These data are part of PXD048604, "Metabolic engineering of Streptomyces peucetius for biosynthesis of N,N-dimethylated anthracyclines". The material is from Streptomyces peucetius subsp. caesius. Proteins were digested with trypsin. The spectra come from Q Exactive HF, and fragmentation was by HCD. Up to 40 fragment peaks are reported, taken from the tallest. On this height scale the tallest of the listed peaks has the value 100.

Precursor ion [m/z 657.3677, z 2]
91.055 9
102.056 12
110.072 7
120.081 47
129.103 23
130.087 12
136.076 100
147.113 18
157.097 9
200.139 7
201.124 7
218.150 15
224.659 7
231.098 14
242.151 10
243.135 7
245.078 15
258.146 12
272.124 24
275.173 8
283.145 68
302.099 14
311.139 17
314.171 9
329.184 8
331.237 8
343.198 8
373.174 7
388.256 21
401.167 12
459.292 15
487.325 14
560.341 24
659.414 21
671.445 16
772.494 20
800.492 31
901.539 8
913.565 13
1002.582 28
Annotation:
| m/z | ion |
|---|---|
| 102.056 | imm. E |
| 129.103 | a2 |
| 130.087 | y1-NH3 |
| 147.113 | y1 |
| 157.097 | b2 |
| 258.146 | y2-NH3 |
| 272.124 | b3 |
| 275.173 | y2 |
| 302.099 | internal-GDE |
| 314.171 | internal-IEA |
| 373.174 | a4 |
| 388.256 | y3 |
| 401.167 | b4 |
| 487.325 | y4 |
| 671.445 | y6 |
| 800.492 | y7 |
| 913.565 | y8 |
Call: VGDEIEALVLQK (prob. 99%)
PTMs: none | Chemical formula: C58H100N14O20 | Calculated mass: 1312.7238 Da | Matched intensity: 35% | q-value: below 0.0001 | Protein match: 30S ribosomal protein S1 (rpsA, A0ABY6I3I2) | Residues: 85-96 | Residues the ladder does not order: V1-G2, A7-L8